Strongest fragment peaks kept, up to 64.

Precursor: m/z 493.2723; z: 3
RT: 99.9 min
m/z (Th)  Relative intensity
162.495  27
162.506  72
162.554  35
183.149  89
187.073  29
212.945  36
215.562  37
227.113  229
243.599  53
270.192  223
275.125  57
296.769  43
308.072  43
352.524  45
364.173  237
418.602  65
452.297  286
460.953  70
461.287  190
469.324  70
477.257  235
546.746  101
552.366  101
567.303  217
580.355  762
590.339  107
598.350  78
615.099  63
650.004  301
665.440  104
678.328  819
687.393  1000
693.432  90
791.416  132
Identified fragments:
y2: 227.113
y3: 364.173
y4: 477.257
y5: 590.339
y6: 687.393
b2: 270.192
b5: 678.328
b6: 791.416
b4-H3PO4: 452.297
b5-H3PO4: 580.355
b6-H3PO4: 693.432
int(HH): 275.125
int(PILH): 461.287
Ranking: {"RLS[+79.9663]LQLPILHHA": "99%"}
Mods: phosphorylation on S3 | Calculated mass: 1476.7966 Da | Cleavages seen: 7 of 11

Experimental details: The biological source of the sample is Carassius carassius. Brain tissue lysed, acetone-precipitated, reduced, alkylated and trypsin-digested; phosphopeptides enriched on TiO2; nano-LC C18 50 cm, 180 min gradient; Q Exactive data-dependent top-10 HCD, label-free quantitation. Sample details: material: brain; extract: phosphopeptides (TiO2 enrichment). Digestion of the proteins employed trypsin. The mass spectrometer used for acquisition was Q Exactive.